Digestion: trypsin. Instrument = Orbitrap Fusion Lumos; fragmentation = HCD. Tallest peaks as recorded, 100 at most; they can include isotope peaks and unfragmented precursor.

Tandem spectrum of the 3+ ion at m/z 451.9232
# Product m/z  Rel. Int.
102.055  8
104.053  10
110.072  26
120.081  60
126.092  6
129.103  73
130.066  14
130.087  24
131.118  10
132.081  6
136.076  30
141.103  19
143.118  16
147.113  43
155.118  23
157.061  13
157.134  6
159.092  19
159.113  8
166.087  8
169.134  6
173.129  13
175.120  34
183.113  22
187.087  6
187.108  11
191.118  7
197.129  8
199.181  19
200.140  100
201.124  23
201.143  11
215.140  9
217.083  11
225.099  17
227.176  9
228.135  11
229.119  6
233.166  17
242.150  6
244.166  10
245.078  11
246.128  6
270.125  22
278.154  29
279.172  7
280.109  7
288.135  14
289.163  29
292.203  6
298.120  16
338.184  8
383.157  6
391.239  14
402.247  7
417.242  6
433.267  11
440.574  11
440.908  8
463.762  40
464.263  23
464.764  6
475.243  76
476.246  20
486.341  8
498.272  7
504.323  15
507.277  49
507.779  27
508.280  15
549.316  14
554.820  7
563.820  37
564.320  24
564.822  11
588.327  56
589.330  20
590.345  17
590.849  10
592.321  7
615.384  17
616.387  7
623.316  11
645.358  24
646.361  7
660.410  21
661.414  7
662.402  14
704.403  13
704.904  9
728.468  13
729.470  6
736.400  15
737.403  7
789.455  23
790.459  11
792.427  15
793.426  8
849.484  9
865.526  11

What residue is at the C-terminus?
Lysine, i.e. K.

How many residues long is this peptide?
12 residues in total.

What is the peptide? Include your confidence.
NILSHEGVLLMK (99%)

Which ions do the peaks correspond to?
147.113 y1 +K, 278.154 y2 +M, 391.239 y3 +L, 504.323 y4 +L, 660.410 y6 +GV, 789.455 y7 +E, 463.762 y8^2 +H, 507.277 y9^2 +S, 563.820 y10^2 +L, 228.135 b2 +NI, 129.103 y1-18, 130.087 y1-17, 498.272 y9-18^2, 554.820 y10-18^2, 200.140 a2, 338.184 internal LSH, 102.055 Imm-E, 104.053 Imm-M, 110.072 Imm-H, 201.143 a2 13C, 464.263 y8^2 13C, 464.764 y8^2 13C2, 507.779 y9^2 13C, 508.280 y9^2 13C2, 564.320 y10^2 13C, 564.822 y10^2 13C2, 661.414 y6 13C, 790.459 y7 13C

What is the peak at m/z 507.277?
The peak at m/z 507.277 is assigned to y9^2, which represents the last 9 residues (SHEGVLLMK), charge 2+.